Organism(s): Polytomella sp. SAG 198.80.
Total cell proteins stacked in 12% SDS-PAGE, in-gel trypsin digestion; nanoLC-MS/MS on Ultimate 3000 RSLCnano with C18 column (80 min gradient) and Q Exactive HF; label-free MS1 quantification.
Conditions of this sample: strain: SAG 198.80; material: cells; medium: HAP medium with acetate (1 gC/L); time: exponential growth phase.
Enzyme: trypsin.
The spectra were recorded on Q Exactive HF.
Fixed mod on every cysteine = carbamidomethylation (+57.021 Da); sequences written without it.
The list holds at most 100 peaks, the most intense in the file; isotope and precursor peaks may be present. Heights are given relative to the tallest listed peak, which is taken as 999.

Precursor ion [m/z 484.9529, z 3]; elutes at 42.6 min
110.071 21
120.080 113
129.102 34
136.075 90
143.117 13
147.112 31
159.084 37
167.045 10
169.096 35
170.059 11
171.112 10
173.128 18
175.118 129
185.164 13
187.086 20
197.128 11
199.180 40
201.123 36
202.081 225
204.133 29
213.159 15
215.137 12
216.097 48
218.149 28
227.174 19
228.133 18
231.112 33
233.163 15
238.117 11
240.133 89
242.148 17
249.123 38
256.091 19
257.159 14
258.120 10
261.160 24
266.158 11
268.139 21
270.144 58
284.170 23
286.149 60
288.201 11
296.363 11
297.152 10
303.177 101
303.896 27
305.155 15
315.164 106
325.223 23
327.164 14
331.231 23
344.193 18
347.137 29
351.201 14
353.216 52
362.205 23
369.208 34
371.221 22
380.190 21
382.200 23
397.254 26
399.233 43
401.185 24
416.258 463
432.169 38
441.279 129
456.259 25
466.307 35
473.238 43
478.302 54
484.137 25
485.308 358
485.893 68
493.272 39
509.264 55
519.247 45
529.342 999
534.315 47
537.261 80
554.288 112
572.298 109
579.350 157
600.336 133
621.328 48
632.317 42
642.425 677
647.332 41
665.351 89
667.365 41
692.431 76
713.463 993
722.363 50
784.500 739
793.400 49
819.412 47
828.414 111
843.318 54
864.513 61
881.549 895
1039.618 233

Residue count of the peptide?
Residues: 14.

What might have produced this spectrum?
* SNIVGTPAALLLQR | almost certain, 99%

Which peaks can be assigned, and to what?
529.342 y4, 713.463 y6, 881.549 y8, 784.500 y7, 642.425 y5, 416.258 y3, 1039.618 y10, 202.081 b2, 175.118 y1, 441.279 y8²⁺, 554.288 b6-H2O, 572.298 b6, 315.164 b3, 303.177 y2, 240.133 int(PAA), 286.149 y2-NH3, 270.144 int(TPA), 353.216 int(PAAL), 399.233 y3-NH3, 199.180 int(LL-CO), 169.096 int(PA), 227.174 int(LL), 228.133 int(NI), 242.148 int(LQ), 213.159 int(IV), 327.164 int(GTPA), 185.164 int(IV-CO), 297.152 b3-H2O
Likely co-fragmented peptide: TNMVDYASDIYMHLHK [z=4] - 147.112 y1, 216.097 b2, 284.170 y2, 347.137 b3, 397.254 y3, 534.315 y4, 665.351 y5, 828.414 y6